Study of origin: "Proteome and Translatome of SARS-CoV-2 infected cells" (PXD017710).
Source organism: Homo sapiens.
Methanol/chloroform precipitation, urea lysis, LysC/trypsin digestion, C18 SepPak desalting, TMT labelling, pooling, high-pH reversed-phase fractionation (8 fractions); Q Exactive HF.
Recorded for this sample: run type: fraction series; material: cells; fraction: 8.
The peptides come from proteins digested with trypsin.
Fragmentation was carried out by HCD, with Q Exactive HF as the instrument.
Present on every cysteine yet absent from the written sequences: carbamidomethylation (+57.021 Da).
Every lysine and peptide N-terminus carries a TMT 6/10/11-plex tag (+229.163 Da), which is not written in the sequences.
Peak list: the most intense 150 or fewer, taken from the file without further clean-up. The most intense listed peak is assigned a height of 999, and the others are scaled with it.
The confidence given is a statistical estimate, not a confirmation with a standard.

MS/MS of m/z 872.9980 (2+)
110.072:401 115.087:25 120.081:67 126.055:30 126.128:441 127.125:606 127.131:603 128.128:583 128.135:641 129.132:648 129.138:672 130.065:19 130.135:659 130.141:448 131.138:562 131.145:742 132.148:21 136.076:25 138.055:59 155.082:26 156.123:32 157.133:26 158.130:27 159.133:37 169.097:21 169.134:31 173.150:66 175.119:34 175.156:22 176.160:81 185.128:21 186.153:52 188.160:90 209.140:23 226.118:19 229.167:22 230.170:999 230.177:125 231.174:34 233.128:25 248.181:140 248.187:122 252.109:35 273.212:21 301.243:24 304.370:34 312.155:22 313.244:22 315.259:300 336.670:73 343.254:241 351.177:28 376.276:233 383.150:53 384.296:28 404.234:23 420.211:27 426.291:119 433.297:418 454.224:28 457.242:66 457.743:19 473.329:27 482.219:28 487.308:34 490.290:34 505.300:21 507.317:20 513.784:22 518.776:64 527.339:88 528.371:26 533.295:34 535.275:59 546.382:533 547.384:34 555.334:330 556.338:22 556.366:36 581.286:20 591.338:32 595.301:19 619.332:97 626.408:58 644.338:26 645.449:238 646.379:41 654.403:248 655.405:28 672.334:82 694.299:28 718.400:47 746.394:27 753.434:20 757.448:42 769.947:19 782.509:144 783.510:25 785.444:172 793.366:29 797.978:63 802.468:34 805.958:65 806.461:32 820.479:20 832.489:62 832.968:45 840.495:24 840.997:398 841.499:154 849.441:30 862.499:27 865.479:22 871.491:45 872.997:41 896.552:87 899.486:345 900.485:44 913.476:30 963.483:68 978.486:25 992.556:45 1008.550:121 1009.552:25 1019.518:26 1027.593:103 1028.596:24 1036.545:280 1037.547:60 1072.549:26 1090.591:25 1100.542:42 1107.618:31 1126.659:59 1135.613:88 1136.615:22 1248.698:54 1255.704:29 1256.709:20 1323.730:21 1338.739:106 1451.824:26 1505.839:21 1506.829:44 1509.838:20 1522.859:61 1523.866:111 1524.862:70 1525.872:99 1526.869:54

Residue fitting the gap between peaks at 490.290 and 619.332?
Here the gap is 129.042, a match for glutamate (E) with its residue mass of 129.043.

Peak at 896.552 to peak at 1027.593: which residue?
Here the gap is 131.041, a match for methionine (M) with its residue mass of 131.040.

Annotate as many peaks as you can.
376.276 y1 +K, 433.297 y2 +G, 546.382 y3 +L, 645.449 y4 +V, 782.509 y5 +H, 896.552 y6 +N, 1027.593 y7 +M, 1126.659 y8 +V, 1255.704 y9 +E, 343.254 b1 +L, 490.290 b2 +M(+15.99), 619.332 b3 +E, 718.400 b4 +V, 849.441 b5 +M, 963.483 b6 +N, 1100.542 b7 +H, 528.371 y3-18, 1338.739 y10-64, 426.291 b2-64, 555.334 b3-64, 654.403 b4-64, 785.444 b5-64, 899.486 b6-64, 1036.545 b7-64, 1135.613 b8-64, 1248.698 b9-64, 315.259 a1, 591.338 a3, 1072.549 a7, 840.997 prec-64^2, 872.997 prec^2, 351.177 NHV internal, 383.150 MNH internal, 482.219 VMNH internal, 110.072 imm. H, 230.170 cleaved tag, 126.128 reporter, 127.125 reporter, 127.131 reporter, 128.128 reporter, 128.135 reporter, 129.132 reporter, 129.138 reporter, 130.135 reporter, 130.141 reporter, 131.138 reporter, 131.145 reporter, 132.148 reporter M+1, 231.174 cleaved tag M+1, 547.384 y3 M+1, 556.338 b3-64 M+1, 655.405 b4-64 M+1, 783.510 y5 M+1, 841.499 prec-64^2 M+1, 900.485 b6-64 M+1, 1028.596 y7 M+1, 1037.547 b7-64 M+1, 1136.615 b8-64 M+1, 1256.709 y9 M+1

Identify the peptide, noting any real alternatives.
LM(+15.99)EVMNHVLGK
Reliability: confident
Competing matches: n/a